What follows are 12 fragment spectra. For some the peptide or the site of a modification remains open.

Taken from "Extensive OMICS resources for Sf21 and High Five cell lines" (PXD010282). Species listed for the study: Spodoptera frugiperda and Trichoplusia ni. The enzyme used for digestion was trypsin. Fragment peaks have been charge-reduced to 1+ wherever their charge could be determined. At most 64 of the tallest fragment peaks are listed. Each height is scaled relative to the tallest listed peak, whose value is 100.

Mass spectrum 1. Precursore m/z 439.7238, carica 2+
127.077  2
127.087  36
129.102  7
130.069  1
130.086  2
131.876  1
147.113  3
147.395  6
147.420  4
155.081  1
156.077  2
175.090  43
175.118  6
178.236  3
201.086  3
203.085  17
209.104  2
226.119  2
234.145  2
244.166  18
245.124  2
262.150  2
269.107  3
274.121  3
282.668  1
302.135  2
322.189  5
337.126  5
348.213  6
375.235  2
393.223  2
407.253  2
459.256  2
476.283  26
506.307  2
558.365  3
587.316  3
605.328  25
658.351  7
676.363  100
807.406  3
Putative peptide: AMAETLSR
Estimated probability: 98%
Modified residues: none | Explained intensity: 67% | Backbone bonds with an ion: 7 of 7 | From protein: Multidrug resistance-associated protein 4-like (LOC113493562, A0A7E5VGG8) | Position in protein: 1370-1377 | Order not fixed by the main ion series: none
Peak annotations: 676.363 y6 | 175.090 a2 | 476.283 y4 | 605.328 y5 | 203.085 b2 | 658.351 y6-H2O | 175.118 y1 | 274.121 b3 | 807.406 y7 | 201.086 int(AE) | 587.316 y5-H2O | 375.235 y3 | 302.135 int(AET) | 262.150 y2 | 245.124 y2-NH3 | 459.256 y4-NH3

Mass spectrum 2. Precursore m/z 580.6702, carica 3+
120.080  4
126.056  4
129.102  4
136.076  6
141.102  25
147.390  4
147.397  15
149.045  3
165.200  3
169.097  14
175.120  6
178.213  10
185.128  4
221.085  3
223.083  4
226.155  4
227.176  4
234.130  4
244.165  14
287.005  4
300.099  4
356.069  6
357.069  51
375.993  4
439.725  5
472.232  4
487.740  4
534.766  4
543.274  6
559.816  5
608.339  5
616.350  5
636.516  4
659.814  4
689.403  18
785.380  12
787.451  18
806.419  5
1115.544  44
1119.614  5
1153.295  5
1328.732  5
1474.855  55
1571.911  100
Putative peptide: APPPPLRFPNAQPLPK
Estimated probability: 75%
Not ruled out: anything else [25%]
Peak annotations: 1571.911 y14 | 1474.855 y13 | 141.102 a2 | 689.403 y12++ | 169.097 b2 | 244.165 y2 | 226.155 y2-H2O | 129.102 y1-H2O | 120.080 Imm-F

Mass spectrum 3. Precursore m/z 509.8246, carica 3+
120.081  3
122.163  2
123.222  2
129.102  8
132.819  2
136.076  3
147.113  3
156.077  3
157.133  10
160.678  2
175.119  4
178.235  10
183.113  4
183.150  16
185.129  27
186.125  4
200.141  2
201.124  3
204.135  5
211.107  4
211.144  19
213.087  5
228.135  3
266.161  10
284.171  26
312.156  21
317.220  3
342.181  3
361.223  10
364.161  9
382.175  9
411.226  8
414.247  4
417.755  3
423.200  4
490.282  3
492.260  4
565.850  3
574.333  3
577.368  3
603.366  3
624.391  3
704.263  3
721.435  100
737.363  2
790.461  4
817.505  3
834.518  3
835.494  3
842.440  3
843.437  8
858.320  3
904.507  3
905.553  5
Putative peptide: no confident match

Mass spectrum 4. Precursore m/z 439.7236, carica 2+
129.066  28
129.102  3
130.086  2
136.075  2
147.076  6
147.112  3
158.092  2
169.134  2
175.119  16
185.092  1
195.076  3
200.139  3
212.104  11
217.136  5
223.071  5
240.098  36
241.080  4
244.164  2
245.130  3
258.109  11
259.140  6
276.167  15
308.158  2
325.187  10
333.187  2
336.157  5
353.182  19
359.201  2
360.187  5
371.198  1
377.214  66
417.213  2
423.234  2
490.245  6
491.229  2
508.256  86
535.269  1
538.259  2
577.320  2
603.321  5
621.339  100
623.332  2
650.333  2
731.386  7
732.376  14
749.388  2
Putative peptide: EQLMTTR
Estimated probability: 98%
Modified residues: none | Explained intensity: 79% | Backbone bonds with an ion: 5 of 6 | From protein: Lysosomal Pro-X carboxypeptidase (LOC113501510, A0A7E5WDH8) | Position in protein: 462-468 | Order not fixed by the main ion series: E1-Q2
Peak annotations: 621.339 y5 | 508.256 y4 | 377.214 y3 | 240.098 b2-H2O | 353.182 b3-H2O | 175.119 y1 | 276.167 y2 | 732.376 y6-NH3 | 258.109 b2 | 731.386 y6-H2O | 490.245 y4-H2O | 259.140 y2-NH3 | 360.187 y3-NH3 | 217.136 int(LM-CO) | 241.080 b2-NH3 | 245.130 int(LM) | 359.201 y3-H2O | 158.092 y1-NH3 | 491.229 y4-NH3

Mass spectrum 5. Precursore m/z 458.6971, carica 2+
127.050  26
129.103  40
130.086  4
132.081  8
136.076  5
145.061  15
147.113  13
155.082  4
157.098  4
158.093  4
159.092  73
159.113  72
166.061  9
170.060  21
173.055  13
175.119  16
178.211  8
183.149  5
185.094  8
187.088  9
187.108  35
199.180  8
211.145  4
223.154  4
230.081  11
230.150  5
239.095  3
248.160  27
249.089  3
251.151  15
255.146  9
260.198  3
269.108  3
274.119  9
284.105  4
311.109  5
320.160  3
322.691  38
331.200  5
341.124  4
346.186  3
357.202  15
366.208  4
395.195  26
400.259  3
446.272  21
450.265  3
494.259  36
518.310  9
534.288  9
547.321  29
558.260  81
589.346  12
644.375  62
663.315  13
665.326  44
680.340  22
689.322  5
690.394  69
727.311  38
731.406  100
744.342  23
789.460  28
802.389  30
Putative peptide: GDWYM[Oxidation]TK
Estimated probability: 90%
Modified residues: oxidation on M5 | Explained intensity: 35% | Backbone bonds with an ion: 5 of 6 | Order not fixed by the main ion series: G1-D2
Peak annotations: 558.260 y4 | 159.092 Imm-W | 129.103 y1-H2O | 727.311 y5-NH3 | 494.259 y4-CH4SO | 248.160 y2 | 395.195 y3 | 744.342 y5 | 680.340 y5-CH4SO | 145.061 a2 | 147.113 y1 | 173.055 b2 | 230.150 y2-H2O | 331.200 y3-CH4SO | 136.076 Imm-Y | 130.086 y1-NH3 | 341.124 b3-H2O

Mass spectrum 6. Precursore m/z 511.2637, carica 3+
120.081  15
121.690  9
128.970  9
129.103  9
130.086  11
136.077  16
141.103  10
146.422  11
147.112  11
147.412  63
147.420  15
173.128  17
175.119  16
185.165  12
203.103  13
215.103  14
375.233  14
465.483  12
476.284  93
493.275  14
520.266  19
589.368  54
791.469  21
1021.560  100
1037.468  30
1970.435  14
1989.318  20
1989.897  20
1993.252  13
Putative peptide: unknown

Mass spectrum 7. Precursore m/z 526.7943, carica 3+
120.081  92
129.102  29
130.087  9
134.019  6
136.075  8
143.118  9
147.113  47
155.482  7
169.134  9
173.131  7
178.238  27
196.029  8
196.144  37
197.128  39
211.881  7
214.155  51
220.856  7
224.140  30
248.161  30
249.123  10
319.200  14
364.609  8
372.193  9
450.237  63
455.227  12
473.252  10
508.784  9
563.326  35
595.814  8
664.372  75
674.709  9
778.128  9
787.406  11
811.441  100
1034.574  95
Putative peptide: none found

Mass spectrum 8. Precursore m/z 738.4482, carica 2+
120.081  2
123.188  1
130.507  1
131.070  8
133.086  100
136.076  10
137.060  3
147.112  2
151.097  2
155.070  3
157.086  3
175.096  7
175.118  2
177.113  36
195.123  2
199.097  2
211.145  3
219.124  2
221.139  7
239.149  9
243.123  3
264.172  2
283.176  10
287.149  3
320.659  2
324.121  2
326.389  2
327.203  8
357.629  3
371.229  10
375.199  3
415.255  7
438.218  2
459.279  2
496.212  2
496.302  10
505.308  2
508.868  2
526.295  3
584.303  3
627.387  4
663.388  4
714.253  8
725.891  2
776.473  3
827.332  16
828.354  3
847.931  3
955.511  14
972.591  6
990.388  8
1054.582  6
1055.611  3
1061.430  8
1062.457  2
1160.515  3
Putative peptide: no reliable match

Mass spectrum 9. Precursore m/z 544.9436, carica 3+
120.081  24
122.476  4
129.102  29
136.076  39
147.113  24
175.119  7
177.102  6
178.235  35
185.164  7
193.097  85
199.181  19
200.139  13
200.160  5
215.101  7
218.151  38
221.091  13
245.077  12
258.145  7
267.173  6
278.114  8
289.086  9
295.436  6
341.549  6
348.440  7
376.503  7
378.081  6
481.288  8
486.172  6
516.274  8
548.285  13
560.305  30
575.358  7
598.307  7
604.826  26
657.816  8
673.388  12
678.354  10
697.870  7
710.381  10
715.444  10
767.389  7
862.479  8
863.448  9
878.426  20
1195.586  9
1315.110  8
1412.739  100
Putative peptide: not identified

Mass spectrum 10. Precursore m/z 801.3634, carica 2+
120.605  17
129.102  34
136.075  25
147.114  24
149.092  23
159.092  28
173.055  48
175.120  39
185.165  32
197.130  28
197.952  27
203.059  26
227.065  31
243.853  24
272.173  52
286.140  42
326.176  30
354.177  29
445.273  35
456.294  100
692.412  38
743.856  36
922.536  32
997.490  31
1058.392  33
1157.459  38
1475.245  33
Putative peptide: no confident match

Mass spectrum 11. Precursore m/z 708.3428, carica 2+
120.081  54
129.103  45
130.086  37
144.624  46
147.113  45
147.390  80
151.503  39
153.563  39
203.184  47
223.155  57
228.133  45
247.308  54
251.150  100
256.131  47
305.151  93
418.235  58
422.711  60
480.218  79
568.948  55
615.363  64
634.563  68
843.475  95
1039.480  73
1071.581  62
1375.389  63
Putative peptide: not identified

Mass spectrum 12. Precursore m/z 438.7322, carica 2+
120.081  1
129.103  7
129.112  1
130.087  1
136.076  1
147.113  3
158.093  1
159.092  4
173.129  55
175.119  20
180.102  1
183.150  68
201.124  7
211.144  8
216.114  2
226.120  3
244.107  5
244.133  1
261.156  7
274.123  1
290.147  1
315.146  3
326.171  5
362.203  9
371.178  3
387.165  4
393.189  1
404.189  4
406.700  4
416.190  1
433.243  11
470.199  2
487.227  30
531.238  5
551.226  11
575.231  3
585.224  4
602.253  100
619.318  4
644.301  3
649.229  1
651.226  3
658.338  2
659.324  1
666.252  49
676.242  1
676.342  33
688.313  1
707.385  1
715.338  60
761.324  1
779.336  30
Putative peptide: SLGWATNK
Estimated probability: 95%
Modified residues: none | Explained intensity: 24% | Backbone bonds with an ion: 6 of 7 | From protein: glycerol kinase (LOC113505207, A0A7E5WS31) | Position in protein: 549-556 | Order not fixed by the main ion series: S1-L2
Peak annotations: 173.129 a2 | 676.342 y6 | 433.243 y4 | 362.203 y3 | 201.124 b2 | 129.103 y1-H2O | 261.156 y2 | 619.318 y5 | 159.092 Imm-W | 315.146 int(GWA) | 147.113 y1 | 130.087 y1-NH3